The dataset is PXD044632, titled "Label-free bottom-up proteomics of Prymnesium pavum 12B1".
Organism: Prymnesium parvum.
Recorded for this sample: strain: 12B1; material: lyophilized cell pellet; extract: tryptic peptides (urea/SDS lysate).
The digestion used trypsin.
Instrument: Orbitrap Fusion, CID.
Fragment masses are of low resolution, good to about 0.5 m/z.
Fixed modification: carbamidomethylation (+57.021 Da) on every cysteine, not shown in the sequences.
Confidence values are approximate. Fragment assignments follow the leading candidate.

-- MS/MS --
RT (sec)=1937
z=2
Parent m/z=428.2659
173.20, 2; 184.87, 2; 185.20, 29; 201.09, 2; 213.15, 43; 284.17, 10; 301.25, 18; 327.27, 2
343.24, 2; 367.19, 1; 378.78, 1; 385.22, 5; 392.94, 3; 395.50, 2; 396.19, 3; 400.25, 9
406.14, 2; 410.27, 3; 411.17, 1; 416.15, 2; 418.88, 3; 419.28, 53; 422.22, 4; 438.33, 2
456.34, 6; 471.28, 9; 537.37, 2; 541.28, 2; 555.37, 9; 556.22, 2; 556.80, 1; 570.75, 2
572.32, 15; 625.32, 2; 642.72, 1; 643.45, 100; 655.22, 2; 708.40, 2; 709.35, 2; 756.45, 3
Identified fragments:
301.25 → y3+ +PGK
400.25 → y4+ +V
471.28 → y5+ +A
572.32 → y6+ +T
643.45 → y7+ +A
756.45 → y8+ +L
213.15 → b2+ +VL
284.17 → b3+ +A
385.22 → b4+ +T
456.34 → b5+ +A
555.37 → b6+ +V
537.37 → b6-H2O+
185.20 → a2+
419.28 → parent-H2O++
556.22 → b6+ isotope
Likeliest peptide: VLATAVPGK - 0.99
Calculated mass: 854.5226 Da
Error: -6.2 ppm
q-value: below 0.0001
Species: Prymnesium parvum
Neutral mass: 854.517 Da